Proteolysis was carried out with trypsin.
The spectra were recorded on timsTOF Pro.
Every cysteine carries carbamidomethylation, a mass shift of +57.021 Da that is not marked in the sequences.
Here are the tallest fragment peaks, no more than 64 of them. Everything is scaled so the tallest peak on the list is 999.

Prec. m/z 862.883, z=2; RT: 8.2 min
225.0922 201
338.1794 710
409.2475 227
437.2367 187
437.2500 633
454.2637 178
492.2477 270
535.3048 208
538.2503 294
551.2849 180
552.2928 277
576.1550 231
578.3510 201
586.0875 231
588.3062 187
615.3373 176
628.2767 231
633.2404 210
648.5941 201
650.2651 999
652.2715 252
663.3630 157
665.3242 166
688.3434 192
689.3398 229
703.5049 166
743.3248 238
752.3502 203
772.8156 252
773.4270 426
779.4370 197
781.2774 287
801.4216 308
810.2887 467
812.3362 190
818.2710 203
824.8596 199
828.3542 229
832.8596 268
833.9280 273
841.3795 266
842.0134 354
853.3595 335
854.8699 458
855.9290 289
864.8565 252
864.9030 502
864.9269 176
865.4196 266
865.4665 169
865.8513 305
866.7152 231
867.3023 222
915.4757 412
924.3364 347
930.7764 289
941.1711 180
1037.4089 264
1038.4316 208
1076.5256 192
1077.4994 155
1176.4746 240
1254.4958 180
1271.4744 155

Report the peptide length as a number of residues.
Peptide length = 14 residues.

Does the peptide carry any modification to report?
No, none.

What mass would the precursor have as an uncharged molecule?
Taking the proton mass 1.00728 off the m/z and then multiplying by 2 gives 1723.751 Da.

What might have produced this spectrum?
  SHLVNHLNCPMCSR (confidence 98%)

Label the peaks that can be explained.
650.2651 y5, 810.2887 y6, 924.3364 y7, 1037.4089 y8, 225.0922 b2, 338.1794 b3, 437.2500 b4, 551.2849 b5, 688.3434 b6, 801.4216 b7, 915.4757 b8, 538.2503 b9²⁺, 633.2404 y5-NH3, 1271.4744 y10-NH3, 409.2475 a4, 773.4270 a7

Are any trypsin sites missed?
None.

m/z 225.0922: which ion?
m/z 225.0922 is assigned as b2, that is, the first 2 residues (SH), charge 1+.

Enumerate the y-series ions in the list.
y5, y6, y7 and y8.

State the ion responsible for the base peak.
Ion: y5. m/z: 650.2651. Corresponds to the last 5 residues (PMCSR), charge 1+.